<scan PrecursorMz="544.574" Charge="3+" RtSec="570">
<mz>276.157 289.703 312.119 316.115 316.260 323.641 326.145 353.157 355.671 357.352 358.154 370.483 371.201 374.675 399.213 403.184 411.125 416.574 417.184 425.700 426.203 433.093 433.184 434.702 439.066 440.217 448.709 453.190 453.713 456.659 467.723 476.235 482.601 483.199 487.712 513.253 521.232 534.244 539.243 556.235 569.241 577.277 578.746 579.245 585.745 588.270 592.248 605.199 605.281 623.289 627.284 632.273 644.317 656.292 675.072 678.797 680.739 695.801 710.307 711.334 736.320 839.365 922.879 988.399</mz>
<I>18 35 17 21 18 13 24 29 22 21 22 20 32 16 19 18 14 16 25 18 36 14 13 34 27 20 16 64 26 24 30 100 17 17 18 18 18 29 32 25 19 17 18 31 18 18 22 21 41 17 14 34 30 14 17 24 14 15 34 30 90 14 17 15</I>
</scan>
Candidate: SHQKNDWMEAEEK
Estimated probability: 0.99
Also possible: -
Mods: none; Chemical formula: C68H102N20O25S; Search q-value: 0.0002; Order not shown by the fragments: S1-Q3, K4-D6, A10-E11, E12-K13
Annotated peaks: y2 at 276.157, b3 at 353.157, b6 2+ at 355.671, b7 2+ at 448.709, y7-NH3 2+ at 453.190, y4 at 476.235, b5-H2O at 577.277, b9 2+ at 578.746, y5 at 605.281, b11 2+ at 678.797, y11-NH3 2+ at 695.801, y6 at 736.320

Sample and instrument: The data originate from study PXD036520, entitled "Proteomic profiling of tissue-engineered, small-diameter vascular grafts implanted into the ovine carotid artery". organism=Ovis aries. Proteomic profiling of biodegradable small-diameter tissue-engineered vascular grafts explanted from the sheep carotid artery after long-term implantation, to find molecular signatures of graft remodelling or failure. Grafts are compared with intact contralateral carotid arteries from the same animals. Proteolysis: trypsin. Acquired on timsTOF Pro.